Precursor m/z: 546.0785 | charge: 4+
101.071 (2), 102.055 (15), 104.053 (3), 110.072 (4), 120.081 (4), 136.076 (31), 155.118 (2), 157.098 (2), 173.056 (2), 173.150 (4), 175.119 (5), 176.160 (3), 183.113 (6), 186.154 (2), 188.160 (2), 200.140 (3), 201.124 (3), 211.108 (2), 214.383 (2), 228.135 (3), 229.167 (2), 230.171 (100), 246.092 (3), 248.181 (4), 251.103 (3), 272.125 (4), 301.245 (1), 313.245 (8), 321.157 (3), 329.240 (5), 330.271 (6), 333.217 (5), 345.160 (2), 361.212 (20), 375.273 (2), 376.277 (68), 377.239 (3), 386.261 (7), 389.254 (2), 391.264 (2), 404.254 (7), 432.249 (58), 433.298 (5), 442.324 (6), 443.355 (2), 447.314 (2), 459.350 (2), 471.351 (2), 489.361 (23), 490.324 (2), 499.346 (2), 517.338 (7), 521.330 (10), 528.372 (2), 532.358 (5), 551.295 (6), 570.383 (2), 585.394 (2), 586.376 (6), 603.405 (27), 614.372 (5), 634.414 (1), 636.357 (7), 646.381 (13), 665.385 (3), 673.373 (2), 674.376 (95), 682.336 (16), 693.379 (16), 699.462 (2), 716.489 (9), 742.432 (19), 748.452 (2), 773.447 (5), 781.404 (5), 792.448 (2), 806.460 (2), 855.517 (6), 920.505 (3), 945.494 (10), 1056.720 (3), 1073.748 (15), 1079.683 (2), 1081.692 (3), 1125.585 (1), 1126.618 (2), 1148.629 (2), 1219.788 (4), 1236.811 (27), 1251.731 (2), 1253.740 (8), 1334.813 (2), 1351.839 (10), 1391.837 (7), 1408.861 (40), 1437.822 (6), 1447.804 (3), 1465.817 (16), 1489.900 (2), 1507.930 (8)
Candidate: (tmt)-MALEVGDYK(tmt)INLK(tmt)
Confidence: 99%
Formula: C91[13C]12H172N19[15N]3O26S
Precursor error: +0.1 ppm
Explained intensity: 76%
Backbone bonds with an ion: 11 of 12
Organism: Homo sapiens
Precursor neutral mass: 2180.285 Da
Residues the ladder does not order: L3-E4
Peak labels: [(376.277, "y1"), (489.361, "y2"), (603.405, "y3"), (716.489, "y4"), (1073.748, "y5"), (1236.811, "y6"), (1351.839, "y7"), (1408.861, "y8"), (1507.930, "y9"), (361.212, "b1"), (432.249, "b2"), (674.376, "b4"), (773.447, "b5"), (945.494, "b7"), (1465.817, "b9"), (471.351, "y2-H2O"), (585.394, "y3-H2O"), (586.376, "y3-NH3"), (699.462, "y4-NH3"), (1056.720, "y5-NH3"), (1219.788, "y6-NH3"), (1334.813, "y7-NH3"), (1391.837, "y8-NH3"), (1447.804, "b9-H2O"), (333.217, "a1"), (404.254, "a2"), (517.338, "a3"), (646.381, "a4"), (1437.822, "a9"), (157.098, "internal-VG"), (173.056, "internal-GD"), (200.140, "internal-IN-CO"), (228.135, "internal-IN"), (272.125, "internal-VGD"), (521.330, "internal-YK(tmt)"), (634.414, "internal-YK(tmt)I"), (636.357, "internal-DYK(tmt)"), (693.379, "internal-GDYK(tmt)"), (102.055, "immonium E"), (104.053, "immonium M"), (136.076, "immonium Y"), (230.171, "cleaved tag")]

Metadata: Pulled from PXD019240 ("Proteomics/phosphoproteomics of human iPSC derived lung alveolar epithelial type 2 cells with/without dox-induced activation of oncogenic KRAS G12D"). Organism of origin: Homo sapiens. Sample conditions: strain: iPSC line with NKX2-1 GFP and SFTPC tdTomato reporters; material: iPSC-derived alveolar epithelial type 2 cells; genotype: doxycycline-inducible KRAS G12D in AAVS1; extract: whole proteome; tmt mix: doxycycline vs vehicle. Proteolytic enzyme: trypsin. These spectra were measured on Q Exactive HF-X. Fragment m/z values are singly charged equivalents where a charge could be assigned, and as recorded otherwise.